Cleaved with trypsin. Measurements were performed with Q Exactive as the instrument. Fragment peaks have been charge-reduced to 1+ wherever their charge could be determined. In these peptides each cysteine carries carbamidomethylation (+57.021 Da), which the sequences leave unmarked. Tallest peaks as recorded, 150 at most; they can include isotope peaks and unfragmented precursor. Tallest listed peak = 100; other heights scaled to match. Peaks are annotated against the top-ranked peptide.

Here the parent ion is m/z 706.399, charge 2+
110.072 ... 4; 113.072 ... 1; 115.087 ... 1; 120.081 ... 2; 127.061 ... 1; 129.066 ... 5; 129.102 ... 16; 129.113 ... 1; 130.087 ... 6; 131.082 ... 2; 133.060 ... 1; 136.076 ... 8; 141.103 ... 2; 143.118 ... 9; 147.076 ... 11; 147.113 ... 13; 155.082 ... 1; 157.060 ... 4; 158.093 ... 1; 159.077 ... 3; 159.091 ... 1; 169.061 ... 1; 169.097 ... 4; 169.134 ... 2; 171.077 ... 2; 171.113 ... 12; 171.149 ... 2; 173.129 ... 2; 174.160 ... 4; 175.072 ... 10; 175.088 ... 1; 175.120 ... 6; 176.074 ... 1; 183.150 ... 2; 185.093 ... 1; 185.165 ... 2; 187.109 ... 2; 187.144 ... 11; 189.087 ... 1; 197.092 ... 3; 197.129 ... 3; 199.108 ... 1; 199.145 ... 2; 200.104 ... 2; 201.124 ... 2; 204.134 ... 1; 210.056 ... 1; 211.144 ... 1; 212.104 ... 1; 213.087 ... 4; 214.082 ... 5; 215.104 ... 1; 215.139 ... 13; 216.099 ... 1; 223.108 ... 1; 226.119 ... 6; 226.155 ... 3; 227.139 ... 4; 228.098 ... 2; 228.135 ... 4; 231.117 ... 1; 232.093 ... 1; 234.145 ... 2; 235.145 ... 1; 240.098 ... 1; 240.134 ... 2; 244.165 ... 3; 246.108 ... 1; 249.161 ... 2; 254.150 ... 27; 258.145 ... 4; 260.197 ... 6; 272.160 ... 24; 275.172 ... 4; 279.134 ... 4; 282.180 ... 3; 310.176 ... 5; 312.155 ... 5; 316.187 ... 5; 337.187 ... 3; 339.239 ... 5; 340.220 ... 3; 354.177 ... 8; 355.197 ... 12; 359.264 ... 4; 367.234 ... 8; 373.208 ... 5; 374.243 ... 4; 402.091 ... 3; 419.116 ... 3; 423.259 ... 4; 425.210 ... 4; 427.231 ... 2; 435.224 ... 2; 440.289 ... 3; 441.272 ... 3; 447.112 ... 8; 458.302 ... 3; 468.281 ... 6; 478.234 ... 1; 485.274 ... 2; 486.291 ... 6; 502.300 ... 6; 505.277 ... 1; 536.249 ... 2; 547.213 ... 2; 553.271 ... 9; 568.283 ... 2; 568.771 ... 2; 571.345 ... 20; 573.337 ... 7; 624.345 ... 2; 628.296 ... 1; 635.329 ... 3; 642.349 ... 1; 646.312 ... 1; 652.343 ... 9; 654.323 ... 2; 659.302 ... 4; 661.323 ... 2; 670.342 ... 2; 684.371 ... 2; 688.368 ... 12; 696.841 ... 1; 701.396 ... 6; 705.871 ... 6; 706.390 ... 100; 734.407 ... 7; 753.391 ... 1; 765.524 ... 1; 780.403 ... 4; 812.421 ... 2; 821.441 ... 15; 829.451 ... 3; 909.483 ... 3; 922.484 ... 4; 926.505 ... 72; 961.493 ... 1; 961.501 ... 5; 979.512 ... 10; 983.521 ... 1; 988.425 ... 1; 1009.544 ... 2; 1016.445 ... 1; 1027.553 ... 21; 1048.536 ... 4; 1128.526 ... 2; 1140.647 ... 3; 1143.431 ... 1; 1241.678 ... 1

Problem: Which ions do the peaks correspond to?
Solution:
147.11,y1 +K
275.17,y2 +Q
374.24,y3 +V
502.30,y4 +Q
573.34,y5 +A
701.40,y6 +Q
829.45,y7 +Q
926.51,y8 +P
1027.55,y9 +T
1140.65,y10 +L
1241.68,y11 +T
171.11,b2 +GL
272.16,b3 +T
486.29,b5 +LT
129.10,y1-H2O
130.09,y1-NH3
258.15,y2-NH3
485.27,y4-NH3
684.37,y6-NH3
812.42,y7-NH3
909.48,y8-NH3
1009.54,y9-H2O
505.28,y9-H2O++
254.15,b3-H2O
367.23,b4-H2O
468.28,b5-H2O
821.44,b8-H2O
143.12,a2
244.17,a3
187.14,int(LT-CO)
197.13,int(LT-H2O)
199.11,int(TP)
200.10,int(QA)
215.14,int(LT)
226.12,int(PQ)
228.14,int(QV)
316.19,int(TLT)
354.18,int(PQQ)
427.23,int(QAQV)
553.27,int(PQQAQ)
652.34,int(PQQAQV)

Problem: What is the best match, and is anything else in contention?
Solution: GLTLTPQQAQVQK, probability 0.99

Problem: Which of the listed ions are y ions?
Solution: y1, y2, y3, y4, y5, y6, y7, y8, y9, y10 and y11.

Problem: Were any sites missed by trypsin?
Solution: None present.

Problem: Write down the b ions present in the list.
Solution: b2, b3 and b5.